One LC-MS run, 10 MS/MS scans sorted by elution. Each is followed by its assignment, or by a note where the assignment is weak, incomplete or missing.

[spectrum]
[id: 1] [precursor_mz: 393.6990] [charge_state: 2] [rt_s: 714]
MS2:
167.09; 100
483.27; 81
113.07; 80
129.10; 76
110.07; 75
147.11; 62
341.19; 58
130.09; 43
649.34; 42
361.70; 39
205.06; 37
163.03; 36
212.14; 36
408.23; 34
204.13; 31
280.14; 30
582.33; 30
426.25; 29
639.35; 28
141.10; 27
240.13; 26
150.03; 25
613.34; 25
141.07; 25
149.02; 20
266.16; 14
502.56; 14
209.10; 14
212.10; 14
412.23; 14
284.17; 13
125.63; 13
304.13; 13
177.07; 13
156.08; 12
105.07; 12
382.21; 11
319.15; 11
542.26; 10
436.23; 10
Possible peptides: {"M(+15.99)GVAAH(+57.02)K": 0.70}
Observed mass: 785.383 Da
Matched peaks: 147.11: y1, 341.19: y2, 412.23: y3, 483.27: y4, 582.33: y5, 639.35: y6, 205.06: b2, 304.13: b3, 129.10: y1-18, 130.09: y1-17, 141.07: b2-64, 240.13: b3-64, 382.21: b5-64, 177.07: a2, 361.70: p-64(2+), 436.23: internal VAAH(+57.02), 110.07: immonium H

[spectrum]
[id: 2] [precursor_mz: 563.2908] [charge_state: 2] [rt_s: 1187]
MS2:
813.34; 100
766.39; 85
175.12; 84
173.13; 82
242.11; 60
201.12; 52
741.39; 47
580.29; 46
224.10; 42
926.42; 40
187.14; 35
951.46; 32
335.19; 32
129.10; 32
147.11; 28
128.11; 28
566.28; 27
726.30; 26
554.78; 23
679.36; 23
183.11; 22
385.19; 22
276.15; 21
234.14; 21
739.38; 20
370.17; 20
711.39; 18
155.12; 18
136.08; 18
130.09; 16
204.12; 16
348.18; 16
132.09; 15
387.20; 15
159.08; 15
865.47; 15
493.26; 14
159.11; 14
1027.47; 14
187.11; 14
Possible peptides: {"NNRPSGIPDR": 0.50}
Observed mass: 1124.567 Da
Matched peaks: 175.12: y1, 387.20: y3, 741.39: y7, 385.19: b3, 739.38: b7, 951.46: b9, 370.17: y3-17, 554.78: p-17(2+), 224.10: internal PSG-18, 242.11: internal PSG

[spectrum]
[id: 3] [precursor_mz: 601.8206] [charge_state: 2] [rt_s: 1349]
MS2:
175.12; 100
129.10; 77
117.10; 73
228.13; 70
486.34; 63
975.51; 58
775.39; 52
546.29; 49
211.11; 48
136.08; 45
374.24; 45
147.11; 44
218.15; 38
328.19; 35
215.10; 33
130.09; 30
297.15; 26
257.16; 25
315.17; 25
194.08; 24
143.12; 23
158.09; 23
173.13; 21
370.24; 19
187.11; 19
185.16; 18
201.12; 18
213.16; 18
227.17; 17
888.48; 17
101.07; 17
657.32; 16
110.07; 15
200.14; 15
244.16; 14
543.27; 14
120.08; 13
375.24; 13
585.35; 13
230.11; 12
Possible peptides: {"VQSLTQGDGVAK": 0.99}
Theoretical neutral mass: 1201.6303 Da | Explained intensity: 51% | Protein match: Complement C3 (C3, P01024) | Residues: 397-408 | Observed mass: 1201.627 Da
Matched peaks: 147.11: y1, 218.15: y2, 374.24: y4, 546.29: y6, 775.39: y8, 888.48: y9, 975.51: y10, 228.13: b2, 315.17: b3, 129.10: y1-18, 130.09: y1-17, 201.12: y2-17, 657.32: y7-17, 211.11: b2-17, 297.15: b3-18, 200.14: a2, 230.11: internal TQ, 101.07: immonium Q

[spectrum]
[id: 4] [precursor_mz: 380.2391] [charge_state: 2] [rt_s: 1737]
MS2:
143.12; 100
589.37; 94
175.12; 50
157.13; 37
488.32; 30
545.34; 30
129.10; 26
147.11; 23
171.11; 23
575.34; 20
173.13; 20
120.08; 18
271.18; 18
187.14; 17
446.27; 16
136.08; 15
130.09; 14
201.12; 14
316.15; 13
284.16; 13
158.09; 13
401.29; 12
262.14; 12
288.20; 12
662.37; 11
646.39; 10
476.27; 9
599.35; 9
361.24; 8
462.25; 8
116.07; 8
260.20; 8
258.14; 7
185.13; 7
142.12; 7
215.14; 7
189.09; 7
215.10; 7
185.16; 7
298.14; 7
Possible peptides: {"(+57.02)-LSAKVGK": 0.25, "LSAK(+57.02)VGK": 0.10, "LASISLR": 0.10}
Observed mass: 758.464 Da
Matched peaks, taking the likeliest candidate: 147.11: y1, 589.37: y6, 171.11: b1, 258.14: b2, 129.10: y1-18, 130.09: y1-17, 143.12: a1

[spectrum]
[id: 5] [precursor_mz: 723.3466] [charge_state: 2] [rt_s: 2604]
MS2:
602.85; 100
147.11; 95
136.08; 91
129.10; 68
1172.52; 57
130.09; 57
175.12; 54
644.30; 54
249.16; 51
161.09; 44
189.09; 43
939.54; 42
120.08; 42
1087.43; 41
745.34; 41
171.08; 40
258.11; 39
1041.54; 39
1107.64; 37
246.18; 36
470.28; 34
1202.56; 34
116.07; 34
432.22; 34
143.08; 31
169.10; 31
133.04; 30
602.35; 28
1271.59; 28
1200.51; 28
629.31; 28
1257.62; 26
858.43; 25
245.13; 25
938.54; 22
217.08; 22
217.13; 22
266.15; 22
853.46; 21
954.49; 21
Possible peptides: unidentified
Observed mass: 1444.679 Da

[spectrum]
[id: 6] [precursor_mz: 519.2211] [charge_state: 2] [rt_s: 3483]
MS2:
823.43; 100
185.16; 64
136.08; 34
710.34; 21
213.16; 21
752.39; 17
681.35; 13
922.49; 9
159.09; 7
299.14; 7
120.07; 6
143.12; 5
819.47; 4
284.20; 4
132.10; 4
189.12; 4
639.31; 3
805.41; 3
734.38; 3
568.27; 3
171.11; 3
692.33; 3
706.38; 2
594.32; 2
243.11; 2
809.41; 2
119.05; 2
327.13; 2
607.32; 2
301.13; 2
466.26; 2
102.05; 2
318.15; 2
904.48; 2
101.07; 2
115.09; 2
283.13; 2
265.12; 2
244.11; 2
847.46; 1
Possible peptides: {"YYWGGQYT": 0.50}
Observed mass: 1036.428 Da
Matched peaks: 120.07: y1, 283.13: y2, 327.13: b2, 102.05: y1-18, 265.12: y2-18, 299.14: a2, 101.07: immonium Q, 136.08: immonium Y, 159.09: immonium W

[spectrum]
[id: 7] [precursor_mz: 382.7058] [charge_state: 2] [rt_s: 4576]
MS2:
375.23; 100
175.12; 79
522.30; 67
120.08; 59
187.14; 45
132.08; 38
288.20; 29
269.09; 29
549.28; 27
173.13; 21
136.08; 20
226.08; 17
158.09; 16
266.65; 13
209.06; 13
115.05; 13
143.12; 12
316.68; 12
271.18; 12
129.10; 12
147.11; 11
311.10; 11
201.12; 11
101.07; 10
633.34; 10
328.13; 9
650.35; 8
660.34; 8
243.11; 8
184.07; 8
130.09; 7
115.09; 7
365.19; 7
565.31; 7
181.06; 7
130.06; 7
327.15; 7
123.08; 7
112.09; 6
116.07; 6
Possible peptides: {"NFAVASR": 0.25}
Observed mass: 763.397 Da
Matched peaks: 175.12: y1, 650.35: y6, 158.09: y1-17, 633.34: y6-17, 316.68: y6-18(2+), 112.09: immonium R-17, 120.08: immonium F

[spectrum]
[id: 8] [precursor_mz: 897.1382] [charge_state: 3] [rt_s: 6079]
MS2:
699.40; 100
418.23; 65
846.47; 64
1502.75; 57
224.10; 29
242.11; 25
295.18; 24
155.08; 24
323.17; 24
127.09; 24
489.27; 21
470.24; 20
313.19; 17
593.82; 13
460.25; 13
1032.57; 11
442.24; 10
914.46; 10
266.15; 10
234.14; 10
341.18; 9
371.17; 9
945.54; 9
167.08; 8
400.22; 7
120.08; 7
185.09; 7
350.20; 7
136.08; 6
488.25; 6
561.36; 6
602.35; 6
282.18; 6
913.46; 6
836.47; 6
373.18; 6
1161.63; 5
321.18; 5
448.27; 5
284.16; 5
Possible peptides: {"WGQGTLVTVSSASTKGPSVFPLAPSSK": 0.90}
Theoretical neutral mass: 2688.4123 Da | Explained intensity: 67% | Protein match: Immunoglobulin gamma-1 heavy chain (P0DOX5) | Residues: 109-135 | Observed mass: 2688.393 Da
Matched peaks: 234.14: y2, 321.18: y3, 418.23: y4, 489.27: y5, 602.35: y6, 699.40: y7, 350.20: y7(2+), 846.47: y8, 945.54: y9, 1032.57: y10, 593.82: y12(2+), 400.22: y4-18, 127.09: internal GP-28, 155.08: internal GP, 167.08: internal PS-18, 185.09: internal PS, 224.10: internal GPS-18, 242.11: internal GPS, 266.15: internal PSV-18, 282.18: internal PLA, 284.16: internal PSV, 341.18: internal GPSV, 120.08: immonium F

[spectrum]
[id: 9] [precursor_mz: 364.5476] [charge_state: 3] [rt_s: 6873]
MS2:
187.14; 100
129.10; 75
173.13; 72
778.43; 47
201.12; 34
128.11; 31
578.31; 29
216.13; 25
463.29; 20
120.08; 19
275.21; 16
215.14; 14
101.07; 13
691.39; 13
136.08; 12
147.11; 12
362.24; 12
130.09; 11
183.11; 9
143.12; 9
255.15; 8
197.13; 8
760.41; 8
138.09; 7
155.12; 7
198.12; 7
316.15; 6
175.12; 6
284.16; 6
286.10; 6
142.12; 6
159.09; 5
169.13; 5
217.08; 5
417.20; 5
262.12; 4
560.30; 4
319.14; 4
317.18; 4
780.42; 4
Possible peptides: {"SLIVSETKSK": 0.98}
Theoretical neutral mass: 1090.6234 Da | Explained intensity: 49% | Protein match: Telomere-associated protein RIF1 (RIF1, Q5UIP0) | Residues: 1810-1819 | Observed mass: 1090.621 Da
Matched peaks: 147.11: y1, 362.24: y3, 463.29: y4, 778.43: y7, 201.12: b2, 129.10: y1-18, 130.09: y1-17, 216.13: y2-18, 760.41: y7-18, 183.11: b2-18, 173.13: a2, 316.15: internal VSE, 317.18: internal TKS, 417.20: internal VSET

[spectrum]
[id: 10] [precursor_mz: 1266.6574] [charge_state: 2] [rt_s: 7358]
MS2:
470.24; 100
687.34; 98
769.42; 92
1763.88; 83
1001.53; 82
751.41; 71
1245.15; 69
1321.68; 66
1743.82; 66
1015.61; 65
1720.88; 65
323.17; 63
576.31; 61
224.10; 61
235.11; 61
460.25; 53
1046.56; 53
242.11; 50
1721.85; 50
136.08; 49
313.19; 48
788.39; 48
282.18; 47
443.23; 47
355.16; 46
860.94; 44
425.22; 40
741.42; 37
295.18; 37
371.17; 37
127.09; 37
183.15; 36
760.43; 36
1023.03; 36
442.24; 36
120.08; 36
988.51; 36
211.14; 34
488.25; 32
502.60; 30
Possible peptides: {"GPSVFPLAPSSK(+43.01)STSGGTAALGC(+57.02)LVK": 0.40}
Observed mass: 2531.300 Da
Matched peaks: 576.31: y5, 760.43: y7, 1046.56: y11, 1763.88: y18, 1023.03: y21(2+), 242.11: b3, 488.25: b5, 769.42: b8, 224.10: b3-18, 323.17: b4-18, 470.24: b5-18, 751.41: b8-18, 127.09: a2, 460.25: a5, 741.42: a8, 183.15: internal PL-28, 211.14: internal PL, 282.18: internal PLA, 313.19: internal AALG, 120.08: immonium F

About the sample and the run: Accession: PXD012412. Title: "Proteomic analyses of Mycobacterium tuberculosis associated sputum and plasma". The study's record names Mycobacterium tuberculosis and Homo sapiens. Proteins digested by filter-aided sample preparation (FASP) with trypsin; shotgun LC-MS/MS on an Ultimate 3000 nano-LC coupled to a Q Exactive mass spectrometer, data-dependent acquisition. Digestion was done with trypsin. Data were collected with HCD fragmentation on Q Exactive.